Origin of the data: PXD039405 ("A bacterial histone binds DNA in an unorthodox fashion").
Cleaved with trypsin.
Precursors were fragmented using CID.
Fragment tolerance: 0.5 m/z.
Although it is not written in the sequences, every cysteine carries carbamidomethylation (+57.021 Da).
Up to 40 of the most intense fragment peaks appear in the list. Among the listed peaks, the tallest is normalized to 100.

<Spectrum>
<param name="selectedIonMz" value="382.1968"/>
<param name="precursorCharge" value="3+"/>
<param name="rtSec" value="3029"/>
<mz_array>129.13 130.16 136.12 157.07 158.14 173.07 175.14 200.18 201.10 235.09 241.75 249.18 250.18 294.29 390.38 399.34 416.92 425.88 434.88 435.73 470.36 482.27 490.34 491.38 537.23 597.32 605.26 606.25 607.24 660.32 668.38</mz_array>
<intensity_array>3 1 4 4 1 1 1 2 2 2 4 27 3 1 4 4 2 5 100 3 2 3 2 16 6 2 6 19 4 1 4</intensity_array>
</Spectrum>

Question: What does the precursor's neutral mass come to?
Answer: Neutral mass: 1143.569 Da; formula: (m/z − 1.00728) × 3.

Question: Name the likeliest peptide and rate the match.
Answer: YLAEADGIHR 99%

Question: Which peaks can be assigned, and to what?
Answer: 482.27 y4 | 241.75 y4++ | 597.32 y5 | 668.38 y6 | 399.34 y7++ | 434.88 y8++ | 491.38 y9++ | 390.38 y7-H2O++ | 425.88 y8-H2O++ | 249.18 a2

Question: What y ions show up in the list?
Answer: y4, y5, y6, y7, y8 and y9.

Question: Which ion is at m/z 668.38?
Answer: m/z: 668.38 | Ion: y6 | Description: the last 6 residues (ADGIHR), charge 1+

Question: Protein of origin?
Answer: Lipoprotein (B9G79_10020, A0A1Z3N8T4, Bdellovibrio bacteriovorus), residues 61 to 70.

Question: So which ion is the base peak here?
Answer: Ion y8++ is the peak at m/z 434.88: the last 8 residues (AEADGIHR), charge 2+.